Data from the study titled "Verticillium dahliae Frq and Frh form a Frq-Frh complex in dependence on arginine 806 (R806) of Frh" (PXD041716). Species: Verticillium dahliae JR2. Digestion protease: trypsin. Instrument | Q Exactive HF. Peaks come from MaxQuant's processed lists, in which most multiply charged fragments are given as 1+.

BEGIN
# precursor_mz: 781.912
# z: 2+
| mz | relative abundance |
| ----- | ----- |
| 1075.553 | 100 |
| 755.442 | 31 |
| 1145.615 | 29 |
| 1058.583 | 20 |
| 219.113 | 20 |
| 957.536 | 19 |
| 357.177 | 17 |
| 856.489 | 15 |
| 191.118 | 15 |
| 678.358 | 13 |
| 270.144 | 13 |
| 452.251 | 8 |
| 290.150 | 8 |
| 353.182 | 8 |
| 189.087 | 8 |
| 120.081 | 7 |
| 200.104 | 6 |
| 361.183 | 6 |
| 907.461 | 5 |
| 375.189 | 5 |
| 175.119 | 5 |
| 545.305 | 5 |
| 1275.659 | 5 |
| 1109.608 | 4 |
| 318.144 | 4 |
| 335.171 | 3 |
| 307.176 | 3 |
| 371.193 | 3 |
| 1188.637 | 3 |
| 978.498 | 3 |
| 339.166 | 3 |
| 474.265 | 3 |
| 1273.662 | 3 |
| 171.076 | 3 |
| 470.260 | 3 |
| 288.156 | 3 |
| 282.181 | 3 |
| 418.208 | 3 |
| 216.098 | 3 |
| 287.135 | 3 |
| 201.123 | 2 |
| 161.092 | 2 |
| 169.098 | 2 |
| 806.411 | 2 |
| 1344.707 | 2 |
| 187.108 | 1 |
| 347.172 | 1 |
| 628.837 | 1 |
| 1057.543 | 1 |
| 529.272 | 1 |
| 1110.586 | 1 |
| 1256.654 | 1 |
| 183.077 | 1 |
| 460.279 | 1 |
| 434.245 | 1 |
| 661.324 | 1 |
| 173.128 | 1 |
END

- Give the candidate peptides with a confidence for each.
  - AFAQSTTTPIALGER	99%

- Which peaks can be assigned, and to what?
  120.081  imm. F
175.119  y1
191.118  a2
200.104  internal-AQ
216.098  internal-QS
219.113  b2
282.181  internal-PIA
287.135  y2-NH3
290.150  b3
347.172  internal-FAQ
361.183  y3
371.193  internal-ALGE
418.208  b4
474.265  y4
545.305  y5
755.442  y7
856.489  y8
957.536  y9
1058.583  y10
1145.615  y11
1256.654  y12-NH3
1344.707  y13
Probable second peptide in the scan: STVSLPATQPTSFAR/2 at m/z 781.91, with b2 189.087, b3 288.156, b4 375.189, y6 678.358, y7 806.411, y8 907.461, y9 978.498, y10 1075.553, y11 1188.637